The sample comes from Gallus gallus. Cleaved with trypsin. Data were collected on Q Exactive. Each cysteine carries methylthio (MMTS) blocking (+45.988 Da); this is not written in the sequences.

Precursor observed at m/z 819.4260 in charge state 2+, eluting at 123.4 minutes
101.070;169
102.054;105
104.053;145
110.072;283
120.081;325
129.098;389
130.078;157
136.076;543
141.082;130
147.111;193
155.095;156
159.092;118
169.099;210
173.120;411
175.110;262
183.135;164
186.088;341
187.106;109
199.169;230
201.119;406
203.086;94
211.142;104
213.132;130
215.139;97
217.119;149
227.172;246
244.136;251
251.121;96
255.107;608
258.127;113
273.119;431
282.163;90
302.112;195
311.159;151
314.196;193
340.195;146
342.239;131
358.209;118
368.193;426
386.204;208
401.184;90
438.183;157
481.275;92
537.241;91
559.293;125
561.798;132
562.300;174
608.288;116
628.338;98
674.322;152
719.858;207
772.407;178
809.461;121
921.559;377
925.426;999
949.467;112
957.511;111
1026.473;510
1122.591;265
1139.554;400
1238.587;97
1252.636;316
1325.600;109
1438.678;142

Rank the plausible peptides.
{"ANSIIITPGYGLCAAK": "near certain"}

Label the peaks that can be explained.
- 147.111: y1+ +K
- 438.183: y4+ +CAA
- 608.288: y6+ +GL
- 925.426: y9+ +PGY
- 1026.473: y10+ +T
- 1139.554: y11+ +I
- 1252.636: y12+ +I
- 186.088: b2+ +AN
- 273.119: b3+ +S
- 386.204: b4+ +I
- 255.107: b3-H2O+
- 368.193: b4-H2O+
- 481.275: b5-H2O+
- 358.209: a4+
- 136.076: imm Y